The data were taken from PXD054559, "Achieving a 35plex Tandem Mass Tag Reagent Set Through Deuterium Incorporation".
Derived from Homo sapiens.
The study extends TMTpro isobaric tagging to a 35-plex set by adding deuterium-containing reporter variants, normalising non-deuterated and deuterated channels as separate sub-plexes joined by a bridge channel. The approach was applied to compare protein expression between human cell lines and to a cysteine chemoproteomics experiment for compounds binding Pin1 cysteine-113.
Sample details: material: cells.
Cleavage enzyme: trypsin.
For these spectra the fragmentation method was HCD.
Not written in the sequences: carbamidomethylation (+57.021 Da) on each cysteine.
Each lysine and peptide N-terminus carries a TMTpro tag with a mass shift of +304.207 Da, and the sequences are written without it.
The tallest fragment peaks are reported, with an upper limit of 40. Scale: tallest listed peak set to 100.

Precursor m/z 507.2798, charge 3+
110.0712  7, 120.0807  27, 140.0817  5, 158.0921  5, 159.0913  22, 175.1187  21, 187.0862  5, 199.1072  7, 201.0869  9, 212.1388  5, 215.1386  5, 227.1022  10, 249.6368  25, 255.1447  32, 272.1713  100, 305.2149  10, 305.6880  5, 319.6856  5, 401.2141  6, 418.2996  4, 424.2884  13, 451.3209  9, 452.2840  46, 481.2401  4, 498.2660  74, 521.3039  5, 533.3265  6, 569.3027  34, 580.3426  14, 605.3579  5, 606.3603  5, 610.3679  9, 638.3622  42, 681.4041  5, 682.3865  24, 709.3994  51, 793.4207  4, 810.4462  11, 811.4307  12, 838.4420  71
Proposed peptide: FWAELAPEPR [99%]
Molecular formula: C66[13C]7H107N15[15N]2O18; Precursor mass error: +1.3 ppm; Matched intensity: 89%; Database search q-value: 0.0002; Observed mass: 1518.818 Da; Order not fixed by the main ion series: none
Ions assigned:
mz,ion
272.1713,y2
498.2660,y4
838.4420,b4
709.3994,b3
452.2840,b1
638.3622,b2
569.3027,y5
255.1447,y2-NH3
120.0807,imm F
249.6368,y4 2+
682.3865,y6
159.0913,imm W
175.1187,y1
424.2884,a1
811.4307,y7
810.4462,a4
227.1022,internal-PE
305.2149,whole tag
610.3679,a2
201.0869,internal-AE
199.1072,internal-PE-CO
401.2141,y3
681.4041,a3
158.0921,y1-NH3
793.4207,y7-H2O
481.2401,y4-NH3